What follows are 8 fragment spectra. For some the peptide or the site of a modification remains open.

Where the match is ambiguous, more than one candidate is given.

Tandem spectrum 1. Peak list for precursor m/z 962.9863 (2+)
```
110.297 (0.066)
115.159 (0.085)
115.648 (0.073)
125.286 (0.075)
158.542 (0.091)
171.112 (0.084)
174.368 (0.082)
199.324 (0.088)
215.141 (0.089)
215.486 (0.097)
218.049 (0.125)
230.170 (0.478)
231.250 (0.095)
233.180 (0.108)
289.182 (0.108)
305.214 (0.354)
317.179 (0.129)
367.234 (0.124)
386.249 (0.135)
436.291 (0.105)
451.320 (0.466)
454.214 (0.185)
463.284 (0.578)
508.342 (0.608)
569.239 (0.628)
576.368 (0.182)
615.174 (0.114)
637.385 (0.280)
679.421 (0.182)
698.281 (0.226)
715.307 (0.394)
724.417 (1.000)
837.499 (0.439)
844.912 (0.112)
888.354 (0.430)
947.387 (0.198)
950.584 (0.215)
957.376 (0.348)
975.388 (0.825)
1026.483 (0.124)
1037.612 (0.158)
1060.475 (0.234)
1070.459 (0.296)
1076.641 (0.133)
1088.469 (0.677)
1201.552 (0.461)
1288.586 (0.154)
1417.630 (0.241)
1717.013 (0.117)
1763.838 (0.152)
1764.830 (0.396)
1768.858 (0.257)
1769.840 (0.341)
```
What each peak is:
whole tag: 305.21
y(1)+: 451.32
b(1)+: 454.21
y(2)+: 508.34
b(2)+: 569.24
y(3)+: 637.39
b(3)+: 698.28
y(4)+: 724.42
y(5)+: 837.50
b(4)+: 888.35
a(5)+: 947.39
y(6)+: 950.58
b(5)-H2O+: 957.38
b(5)+: 975.39
y(7)+: 1037.61
a(6)+: 1060.48
b(6)-H2O+: 1070.46
b(6)+: 1088.47
b(7)+: 1201.55
b(8)+: 1288.59
b(9)+: 1417.63
Peptide: [+304.2071]-C[+45.9877]DEW[+3.9949]SIISEGK[+304.2071] - 40%; something else - 60%

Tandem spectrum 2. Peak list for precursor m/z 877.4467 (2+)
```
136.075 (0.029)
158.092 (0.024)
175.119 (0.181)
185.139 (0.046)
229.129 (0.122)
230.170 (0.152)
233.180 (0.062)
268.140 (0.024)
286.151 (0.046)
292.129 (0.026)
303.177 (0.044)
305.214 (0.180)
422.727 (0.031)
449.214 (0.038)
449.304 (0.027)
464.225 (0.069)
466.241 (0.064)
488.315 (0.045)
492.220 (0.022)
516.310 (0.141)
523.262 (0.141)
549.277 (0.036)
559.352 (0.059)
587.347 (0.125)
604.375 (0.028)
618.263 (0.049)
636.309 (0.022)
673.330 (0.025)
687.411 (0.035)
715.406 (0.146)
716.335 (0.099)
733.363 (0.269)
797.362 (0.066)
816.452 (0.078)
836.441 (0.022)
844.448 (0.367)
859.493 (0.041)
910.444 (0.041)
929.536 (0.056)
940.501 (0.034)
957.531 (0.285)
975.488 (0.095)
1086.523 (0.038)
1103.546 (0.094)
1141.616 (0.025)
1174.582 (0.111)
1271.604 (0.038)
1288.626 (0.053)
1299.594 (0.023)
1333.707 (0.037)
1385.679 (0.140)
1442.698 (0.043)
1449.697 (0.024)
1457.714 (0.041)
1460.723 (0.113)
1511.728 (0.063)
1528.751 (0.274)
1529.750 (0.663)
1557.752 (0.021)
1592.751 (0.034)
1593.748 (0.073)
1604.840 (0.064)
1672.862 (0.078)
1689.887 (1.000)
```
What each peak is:
imm. Y: 136.08
y(1)-NH3+: 158.09
y(1)+: 175.12
y(2)-NH3+: 286.15
y(2)+: 303.18
whole tag: 305.21
y(3)-NH3+: 449.21
y(3)+: 466.24
a(2)+: 488.32
b(2)+: 516.31
y(4)-CH4SO+: 549.28
a(3)+: 559.35
b(3)+: 587.35
y(5)-CH4SO+: 636.31
a(4)+: 687.41
b(4)+: 715.41
y(6)-CH4SO+: 733.36
y(6)+: 797.36
a(5)+: 816.45
b(5)+: 844.45
y(7)+: 910.44
a(6)+: 929.54
b(6)-NH3+: 940.50
b(6)+: 957.53
y(8)-CH4SO+: 975.49
y(9)-CH4SO+: 1103.55
b(8)+: 1141.62
y(10)-CH4SO+: 1174.58
y(11)-CH4SO+: 1288.63
Peptide: [TMTpro]-PNAQELPSM[Oxidation]YQR - 95%

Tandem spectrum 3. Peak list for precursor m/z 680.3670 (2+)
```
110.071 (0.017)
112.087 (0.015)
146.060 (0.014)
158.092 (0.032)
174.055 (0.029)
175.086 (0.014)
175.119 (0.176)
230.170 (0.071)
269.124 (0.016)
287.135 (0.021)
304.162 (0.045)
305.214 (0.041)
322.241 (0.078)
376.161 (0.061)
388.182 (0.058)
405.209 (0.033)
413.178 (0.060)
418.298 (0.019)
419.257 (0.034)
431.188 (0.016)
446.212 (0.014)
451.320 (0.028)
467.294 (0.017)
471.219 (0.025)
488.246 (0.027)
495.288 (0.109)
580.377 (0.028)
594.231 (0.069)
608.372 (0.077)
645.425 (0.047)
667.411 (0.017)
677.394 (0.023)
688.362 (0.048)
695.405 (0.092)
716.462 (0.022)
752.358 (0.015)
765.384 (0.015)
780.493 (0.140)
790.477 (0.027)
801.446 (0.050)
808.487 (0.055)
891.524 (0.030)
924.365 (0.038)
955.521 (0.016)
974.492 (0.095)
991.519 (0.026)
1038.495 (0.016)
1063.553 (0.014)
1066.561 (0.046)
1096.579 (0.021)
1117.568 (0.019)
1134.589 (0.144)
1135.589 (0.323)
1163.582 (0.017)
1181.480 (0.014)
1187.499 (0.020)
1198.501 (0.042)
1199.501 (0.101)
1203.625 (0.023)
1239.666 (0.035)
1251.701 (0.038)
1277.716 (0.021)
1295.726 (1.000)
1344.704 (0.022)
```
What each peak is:
imm. R-NH3: 112.09
y(1)-NH3+: 158.09
y(1)+: 175.12
y(2)-NH3+: 287.14
y(2)+: 304.16
whole tag: 305.21
y(3)-NH3+: 388.18
y(3)+: 405.21
a(1)+: 467.29
y(4)-CH4SO+: 488.25
b(1)+: 495.29
a(2)+: 580.38
b(2)+: 608.37
a(3)+: 667.41
b(3)-H2O+: 677.39
y(6)-CH4SO+: 688.36
b(3)+: 695.41
y(6)+: 752.36
a(4)+: 780.49
b(4)-H2O+: 790.48
y(7)-CH4SO+: 801.45
b(4)+: 808.49
b(5)-CH4SO+: 891.52
b(5)+: 955.52
Peptide: [TMTpro]-W[Trp->Kynurenin]ISIM[Oxidation]TER - 90%

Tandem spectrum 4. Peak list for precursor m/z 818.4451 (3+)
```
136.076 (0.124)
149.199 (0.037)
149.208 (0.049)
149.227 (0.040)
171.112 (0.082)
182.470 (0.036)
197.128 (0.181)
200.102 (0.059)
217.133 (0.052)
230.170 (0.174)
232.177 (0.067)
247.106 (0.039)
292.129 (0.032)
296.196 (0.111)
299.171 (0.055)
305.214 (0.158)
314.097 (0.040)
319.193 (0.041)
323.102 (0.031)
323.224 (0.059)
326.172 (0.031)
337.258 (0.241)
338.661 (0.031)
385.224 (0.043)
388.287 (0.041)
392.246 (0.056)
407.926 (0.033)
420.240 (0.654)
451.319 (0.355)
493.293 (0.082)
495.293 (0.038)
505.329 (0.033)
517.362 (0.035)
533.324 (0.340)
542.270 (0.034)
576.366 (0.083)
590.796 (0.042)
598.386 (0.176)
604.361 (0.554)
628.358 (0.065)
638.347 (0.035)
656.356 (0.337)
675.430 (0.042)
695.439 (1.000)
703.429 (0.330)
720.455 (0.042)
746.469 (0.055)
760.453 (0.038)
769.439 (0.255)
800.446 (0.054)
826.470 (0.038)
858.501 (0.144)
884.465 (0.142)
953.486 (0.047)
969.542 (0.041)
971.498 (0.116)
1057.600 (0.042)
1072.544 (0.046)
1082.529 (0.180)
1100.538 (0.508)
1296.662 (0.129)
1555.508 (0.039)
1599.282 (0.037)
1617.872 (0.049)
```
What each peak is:
imm. Y: 136.08
int VA: 171.11
int PV: 197.13
int AQ: 200.10
int QY: 292.13
int PVV: 296.20
int VAQ: 299.17
whole tag: 305.21
int EPV: 326.17
b(1)+: 392.25
y(1)+: 451.32
b(2)+: 493.29
int PVVAQ: 495.29
y(2)+: 598.39
a(3)+: 628.36
b(3)-H2O+: 638.35
b(3)+: 656.36
y(3)+: 695.44
b(4)+: 769.44
y(4)+: 858.50
b(5)+: 884.47
b(6)-H2O+: 953.49
y(5)-NH3+: 969.54
b(6)+: 971.50
y(6)+: 1057.60
a(7)+: 1072.54
b(7)-H2O+: 1082.53
b(7)+: 1100.54
b(9)+: 1296.66
Peptide: [TMTpro]-STYLN[Deamidated]SEPVVAQYPFK[TMTpro] isolated at M+1 - 90%

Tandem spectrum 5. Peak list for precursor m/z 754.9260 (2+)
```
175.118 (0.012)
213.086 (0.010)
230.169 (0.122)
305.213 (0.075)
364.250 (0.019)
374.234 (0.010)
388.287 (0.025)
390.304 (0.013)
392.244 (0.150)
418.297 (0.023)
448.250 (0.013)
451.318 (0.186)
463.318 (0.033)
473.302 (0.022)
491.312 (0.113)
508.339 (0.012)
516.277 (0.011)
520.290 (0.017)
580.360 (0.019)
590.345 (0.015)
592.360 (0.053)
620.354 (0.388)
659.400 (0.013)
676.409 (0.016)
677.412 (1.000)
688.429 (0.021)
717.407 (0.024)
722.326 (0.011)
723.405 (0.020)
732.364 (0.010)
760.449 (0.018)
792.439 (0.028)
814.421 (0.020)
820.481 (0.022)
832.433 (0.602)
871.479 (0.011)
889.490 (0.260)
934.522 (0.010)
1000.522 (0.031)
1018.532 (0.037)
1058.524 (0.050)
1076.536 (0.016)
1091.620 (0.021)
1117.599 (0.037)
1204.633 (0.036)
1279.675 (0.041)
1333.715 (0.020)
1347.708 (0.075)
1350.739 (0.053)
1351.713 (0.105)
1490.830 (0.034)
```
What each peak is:
int PD: 213.09
whole tag: 305.21
a(1)+: 364.25
b(1)+: 392.24
y(1)+: 451.32
a(2)+: 463.32
b(2)-H2O+: 473.30
b(2)+: 491.31
y(2)+: 580.36
a(3)+: 592.36
b(3)+: 620.35
y(3)-H2O+: 659.40
y(3)+: 677.41
b(4)+: 717.41
y(4)+: 792.44
b(5)-H2O+: 814.42
b(5)+: 832.43
y(5)-H2O+: 871.48
y(5)+: 889.49
y(6)-H2O+: 1000.52
y(6)+: 1018.53
b(7)+: 1058.52
y(7)+: 1117.60
Peptide: [TMTpro]-SVEPDPEK[TMTpro] - 99%

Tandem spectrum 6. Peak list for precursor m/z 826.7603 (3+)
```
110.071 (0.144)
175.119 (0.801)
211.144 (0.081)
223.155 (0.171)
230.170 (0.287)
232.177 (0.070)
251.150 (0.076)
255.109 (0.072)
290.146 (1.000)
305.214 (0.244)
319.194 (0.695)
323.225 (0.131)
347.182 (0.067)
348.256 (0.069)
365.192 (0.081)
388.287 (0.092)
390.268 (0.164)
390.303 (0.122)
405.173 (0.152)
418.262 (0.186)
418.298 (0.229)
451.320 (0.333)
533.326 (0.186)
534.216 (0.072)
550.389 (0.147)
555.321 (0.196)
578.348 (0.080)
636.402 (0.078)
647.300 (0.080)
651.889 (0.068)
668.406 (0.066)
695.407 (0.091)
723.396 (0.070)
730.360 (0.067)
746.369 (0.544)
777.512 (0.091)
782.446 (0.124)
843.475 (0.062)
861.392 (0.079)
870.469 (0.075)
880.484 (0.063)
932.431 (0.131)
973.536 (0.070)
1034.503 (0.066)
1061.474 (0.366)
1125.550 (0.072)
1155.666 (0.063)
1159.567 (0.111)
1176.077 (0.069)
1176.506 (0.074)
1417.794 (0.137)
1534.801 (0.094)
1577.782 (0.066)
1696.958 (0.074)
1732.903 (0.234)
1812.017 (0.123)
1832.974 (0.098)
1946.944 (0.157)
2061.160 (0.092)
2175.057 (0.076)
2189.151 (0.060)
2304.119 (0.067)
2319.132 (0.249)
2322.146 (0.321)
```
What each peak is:
y(1)+: 175.12
y(2)+: 290.15
whole tag: 305.21
a(1)+: 390.30
y(3)+: 405.17
b(1)+: 418.30
b(2)+: 533.33
y(4)+: 534.22
y(5)+: 647.30
b(5)++: 651.89
a(3)+: 695.41
b(3)+: 723.40
y(6)+: 746.37
y(7)+: 861.39
b(4)+: 870.47
y(8)+: 932.43
y(9)+: 1061.47
y(10)+: 1176.51
b(6)+: 1417.79
b(9)+: 1732.90
Peptide: [TMTpro]-IDW[Trp->Kynurenin]FK[TMTpro]DEADVLEDDR - 90%

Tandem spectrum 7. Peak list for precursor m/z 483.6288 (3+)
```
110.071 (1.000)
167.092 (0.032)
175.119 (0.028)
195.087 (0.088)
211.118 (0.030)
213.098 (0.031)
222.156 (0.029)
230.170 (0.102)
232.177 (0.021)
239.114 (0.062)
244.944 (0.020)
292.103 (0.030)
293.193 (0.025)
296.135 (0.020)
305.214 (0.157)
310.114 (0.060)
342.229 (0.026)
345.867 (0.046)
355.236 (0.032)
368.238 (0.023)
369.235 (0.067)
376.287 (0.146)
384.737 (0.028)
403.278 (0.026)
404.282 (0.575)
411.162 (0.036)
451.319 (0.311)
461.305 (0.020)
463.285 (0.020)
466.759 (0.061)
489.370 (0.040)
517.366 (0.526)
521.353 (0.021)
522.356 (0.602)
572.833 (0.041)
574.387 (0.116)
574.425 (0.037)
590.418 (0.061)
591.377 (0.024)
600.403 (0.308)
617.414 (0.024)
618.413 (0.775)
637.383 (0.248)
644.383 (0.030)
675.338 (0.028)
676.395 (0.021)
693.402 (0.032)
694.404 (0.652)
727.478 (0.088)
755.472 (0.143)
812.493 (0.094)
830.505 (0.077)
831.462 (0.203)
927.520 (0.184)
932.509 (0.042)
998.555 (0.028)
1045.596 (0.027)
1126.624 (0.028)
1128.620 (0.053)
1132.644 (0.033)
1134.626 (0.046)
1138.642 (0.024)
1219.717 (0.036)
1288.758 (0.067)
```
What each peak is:
imm. H: 110.07
int HG-CO: 167.09
int HG: 195.09
int TH-CO: 211.12
int TH: 239.11
int THG: 296.14
whole tag: 305.21
int HGD: 310.11
b(4)-H2O++: 369.24
a(1)+: 376.29
b(1)+: 404.28
int THGD: 411.16
y(1)+: 451.32
y(6)++: 466.76
a(2)+: 489.37
b(2)+: 517.37
y(2)+: 522.36
a(3)+: 590.42
b(3)-H2O+: 600.40
b(3)+: 618.41
y(3)+: 637.38
y(4)-H2O+: 676.40
y(4)+: 694.40
a(4)+: 727.48
b(4)+: 755.47
b(5)+: 812.49
y(5)+: 831.46
b(6)+: 927.52
y(6)+: 932.51
b(7)+: 998.56
y(7)+: 1045.60
Peptide: [TMTpro]-VITHGDAK[TMTpro] - 99%

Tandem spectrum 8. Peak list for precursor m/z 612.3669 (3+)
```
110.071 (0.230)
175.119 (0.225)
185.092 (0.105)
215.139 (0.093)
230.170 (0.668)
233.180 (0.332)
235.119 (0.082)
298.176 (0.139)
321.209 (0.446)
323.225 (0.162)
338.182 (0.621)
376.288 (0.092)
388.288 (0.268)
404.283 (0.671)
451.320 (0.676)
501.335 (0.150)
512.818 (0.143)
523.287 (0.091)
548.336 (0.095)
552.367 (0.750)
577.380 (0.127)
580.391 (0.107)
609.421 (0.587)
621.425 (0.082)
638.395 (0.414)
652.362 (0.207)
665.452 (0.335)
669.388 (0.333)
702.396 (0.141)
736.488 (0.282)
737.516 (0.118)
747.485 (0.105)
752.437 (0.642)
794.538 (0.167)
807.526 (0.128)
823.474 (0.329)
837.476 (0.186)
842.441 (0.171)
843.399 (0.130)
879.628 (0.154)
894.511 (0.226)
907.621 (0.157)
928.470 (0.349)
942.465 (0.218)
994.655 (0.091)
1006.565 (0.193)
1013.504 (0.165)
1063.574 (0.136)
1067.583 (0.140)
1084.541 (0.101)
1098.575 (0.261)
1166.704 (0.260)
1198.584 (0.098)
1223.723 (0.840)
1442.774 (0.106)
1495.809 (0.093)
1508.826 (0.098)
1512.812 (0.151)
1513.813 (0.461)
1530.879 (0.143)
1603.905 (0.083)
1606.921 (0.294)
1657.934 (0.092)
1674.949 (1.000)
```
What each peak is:
y(1)+: 451.32
y(2)-NH3+: 652.36
y(2)+: 669.39
b(1)+: 737.52
b(2)+: 794.54
a(3)+: 879.63
b(3)+: 907.62
y(5)+: 928.47
b(4)+: 994.66
y(7)+: 1098.58
b(6)+: 1166.70
Peptide: [TMTpro]-K[TMTpro]GISGDW[Dioxidation]K[TMTpro] - 90%

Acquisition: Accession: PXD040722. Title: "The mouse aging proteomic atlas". The sample was obtained from Mus musculus. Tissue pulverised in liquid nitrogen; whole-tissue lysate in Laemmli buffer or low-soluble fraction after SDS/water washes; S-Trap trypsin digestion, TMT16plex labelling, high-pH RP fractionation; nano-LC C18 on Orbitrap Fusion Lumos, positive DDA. The proteins had been digested by trypsin. MS instrument: Orbitrap Fusion Lumos.